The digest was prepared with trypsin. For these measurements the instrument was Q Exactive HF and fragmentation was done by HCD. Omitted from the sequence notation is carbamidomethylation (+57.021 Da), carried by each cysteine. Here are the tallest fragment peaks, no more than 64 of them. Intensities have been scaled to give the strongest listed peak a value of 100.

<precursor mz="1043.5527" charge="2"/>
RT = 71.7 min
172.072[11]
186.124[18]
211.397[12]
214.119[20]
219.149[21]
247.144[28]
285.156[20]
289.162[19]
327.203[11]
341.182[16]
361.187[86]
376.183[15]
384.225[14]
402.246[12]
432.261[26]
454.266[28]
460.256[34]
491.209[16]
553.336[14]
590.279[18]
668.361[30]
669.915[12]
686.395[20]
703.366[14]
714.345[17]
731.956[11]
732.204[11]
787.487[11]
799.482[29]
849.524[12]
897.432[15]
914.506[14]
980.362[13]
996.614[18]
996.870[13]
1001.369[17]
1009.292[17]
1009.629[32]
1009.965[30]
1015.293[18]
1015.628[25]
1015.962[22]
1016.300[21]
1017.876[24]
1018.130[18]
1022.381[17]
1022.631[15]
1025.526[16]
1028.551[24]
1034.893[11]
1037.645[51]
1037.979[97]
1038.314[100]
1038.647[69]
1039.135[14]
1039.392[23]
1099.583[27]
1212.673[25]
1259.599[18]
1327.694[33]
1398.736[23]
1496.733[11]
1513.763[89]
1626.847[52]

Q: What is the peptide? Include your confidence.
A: FVNVLN[Deamidated]ADLANDLGNLLNR
Conf.: 99%

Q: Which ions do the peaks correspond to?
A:
a2: 219.149
b2: 247.144
int. LGN: 285.156
y2: 289.162
int. NVL: 327.203
b3: 361.187
y3: 402.246
a4: 432.261
b4: 460.256
y6: 686.395
y7: 799.482
y8: 914.506
y9: 1028.551
y10: 1099.583
y11: 1212.673
y12: 1327.694
y13: 1398.736
y14-NH3: 1496.733
y14: 1513.763
y15: 1626.847

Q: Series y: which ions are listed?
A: y2, y3, y6, y7, y8, y9, y10, y11, y12, y13, y14 and y15.

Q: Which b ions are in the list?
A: b2, b3 and b4.